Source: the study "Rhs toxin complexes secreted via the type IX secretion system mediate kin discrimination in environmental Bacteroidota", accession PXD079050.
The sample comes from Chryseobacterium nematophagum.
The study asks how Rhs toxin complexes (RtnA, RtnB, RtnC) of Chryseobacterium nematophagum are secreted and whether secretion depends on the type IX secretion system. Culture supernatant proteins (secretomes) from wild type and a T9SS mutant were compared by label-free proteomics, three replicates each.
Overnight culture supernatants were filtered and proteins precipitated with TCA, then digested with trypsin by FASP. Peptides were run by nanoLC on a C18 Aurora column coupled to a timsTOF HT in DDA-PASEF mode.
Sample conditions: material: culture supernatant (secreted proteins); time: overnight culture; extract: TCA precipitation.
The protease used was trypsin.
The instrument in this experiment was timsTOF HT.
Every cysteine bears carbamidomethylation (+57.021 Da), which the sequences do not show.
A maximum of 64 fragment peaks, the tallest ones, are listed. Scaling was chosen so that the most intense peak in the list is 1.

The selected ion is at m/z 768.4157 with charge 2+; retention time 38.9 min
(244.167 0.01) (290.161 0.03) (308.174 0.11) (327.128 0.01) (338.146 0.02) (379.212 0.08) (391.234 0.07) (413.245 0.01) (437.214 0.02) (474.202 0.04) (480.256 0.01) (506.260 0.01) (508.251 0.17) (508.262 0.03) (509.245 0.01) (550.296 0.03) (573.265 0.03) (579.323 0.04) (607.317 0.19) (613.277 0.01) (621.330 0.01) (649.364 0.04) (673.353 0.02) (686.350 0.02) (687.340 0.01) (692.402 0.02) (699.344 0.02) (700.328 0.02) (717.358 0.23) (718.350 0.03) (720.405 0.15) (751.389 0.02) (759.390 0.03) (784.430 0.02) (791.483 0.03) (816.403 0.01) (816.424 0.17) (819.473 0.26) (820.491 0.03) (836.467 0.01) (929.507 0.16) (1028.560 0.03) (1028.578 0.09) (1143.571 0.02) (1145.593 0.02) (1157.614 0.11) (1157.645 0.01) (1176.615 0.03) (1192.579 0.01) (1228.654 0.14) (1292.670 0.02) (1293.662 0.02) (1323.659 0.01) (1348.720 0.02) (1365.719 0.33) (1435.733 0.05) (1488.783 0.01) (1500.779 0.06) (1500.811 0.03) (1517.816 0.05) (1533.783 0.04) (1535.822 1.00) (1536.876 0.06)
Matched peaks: 244.17 -> y2, 290.16 -> b3-H2O, 308.17 -> b3, 327.13 -> int PND, 338.15 -> int HAE, 379.21 -> b4, 391.23 -> y3, 437.21 -> int HAEV, 474.20 -> int PNDF, 480.26 -> a5, 506.26 -> y4, 508.25 -> b5, 579.32 -> y10++, 607.32 -> b6, 686.35 -> b13-H2O++, 699.34 -> y6-H2O, 700.33 -> y6-NH3, 717.36 -> y6, 720.41 -> b7, 791.48 -> a8, 816.42 -> y7, 819.47 -> b8, 929.51 -> y8, 1028.58 -> y9, 1145.59 -> b11, 1157.61 -> y10, 1228.65 -> y11, 1292.67 -> b12, 1293.66 -> b12 iso1, 1365.72 -> y12, 1535.82 -> p
Peptide candidates:
#1 GIHAEVIVPNDFPK: 99%
Modifications: none; Theoretical neutral mass: 1534.8144 Da; Share of listed intensity explained: 82%; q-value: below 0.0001; Residues the ladder does not order: G1-I2, P9-N10, P13-K14